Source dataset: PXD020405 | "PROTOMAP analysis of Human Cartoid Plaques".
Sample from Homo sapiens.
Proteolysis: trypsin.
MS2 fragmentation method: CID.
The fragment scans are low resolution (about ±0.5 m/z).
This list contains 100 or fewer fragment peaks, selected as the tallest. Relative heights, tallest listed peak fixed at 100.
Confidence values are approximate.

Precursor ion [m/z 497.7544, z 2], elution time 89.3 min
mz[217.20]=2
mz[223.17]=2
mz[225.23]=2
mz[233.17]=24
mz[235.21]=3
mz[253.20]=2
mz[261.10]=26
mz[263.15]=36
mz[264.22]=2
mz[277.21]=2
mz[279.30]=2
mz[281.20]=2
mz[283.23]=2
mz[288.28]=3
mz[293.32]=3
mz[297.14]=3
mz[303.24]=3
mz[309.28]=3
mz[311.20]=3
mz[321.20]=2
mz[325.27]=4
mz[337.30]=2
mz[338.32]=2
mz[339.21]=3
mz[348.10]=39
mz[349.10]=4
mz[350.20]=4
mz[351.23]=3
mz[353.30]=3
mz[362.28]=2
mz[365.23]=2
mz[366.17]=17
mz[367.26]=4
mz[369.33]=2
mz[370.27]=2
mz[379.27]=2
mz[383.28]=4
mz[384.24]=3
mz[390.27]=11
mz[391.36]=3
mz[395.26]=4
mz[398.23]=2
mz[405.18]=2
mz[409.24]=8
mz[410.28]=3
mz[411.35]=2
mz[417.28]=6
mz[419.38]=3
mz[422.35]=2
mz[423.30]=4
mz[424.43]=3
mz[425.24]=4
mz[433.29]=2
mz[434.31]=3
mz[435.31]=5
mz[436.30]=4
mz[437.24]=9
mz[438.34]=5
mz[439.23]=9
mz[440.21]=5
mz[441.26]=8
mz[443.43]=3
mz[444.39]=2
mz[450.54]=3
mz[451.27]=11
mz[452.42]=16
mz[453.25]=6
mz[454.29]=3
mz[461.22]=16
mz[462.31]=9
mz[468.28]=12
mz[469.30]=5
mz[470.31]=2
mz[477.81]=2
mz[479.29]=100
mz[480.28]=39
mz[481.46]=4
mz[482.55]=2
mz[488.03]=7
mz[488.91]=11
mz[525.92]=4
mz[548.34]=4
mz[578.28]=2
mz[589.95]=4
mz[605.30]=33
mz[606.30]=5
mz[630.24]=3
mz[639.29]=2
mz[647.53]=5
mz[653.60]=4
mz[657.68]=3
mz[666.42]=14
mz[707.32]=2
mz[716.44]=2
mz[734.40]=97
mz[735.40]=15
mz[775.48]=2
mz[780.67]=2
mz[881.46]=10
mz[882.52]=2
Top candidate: IFEGMELR 98%
Formula: C44H71N11O13S; Theoretical neutral mass: 993.4954 Da; Precursor error: -1.1 ppm; Explained intensity: 32%; Bonds covered: 6 of 7; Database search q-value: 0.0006; From protein: Dihydropyrimidinase-related protein 3 (DPYSL3, Q14195); Residues: 433-440; Species: Homo sapiens; Peptide ends: one end was not made by the enzyme; Stretches of unproven order: L7-R8
Explained peaks: a2 = 233.17; b2 = 261.10; y2 = 288.28; a3 = 362.28; b3 = 390.27; b3 iso1 = 391.36; y3 = 417.28; precursor-H2O(2+) = 488.91; y4 = 548.34; b5 = 578.28; y5 = 605.30; y5 iso1 = 606.30; b6 = 707.32; y6 = 734.40; y6 iso1 = 735.40; y7 = 881.46; y7 iso1 = 882.52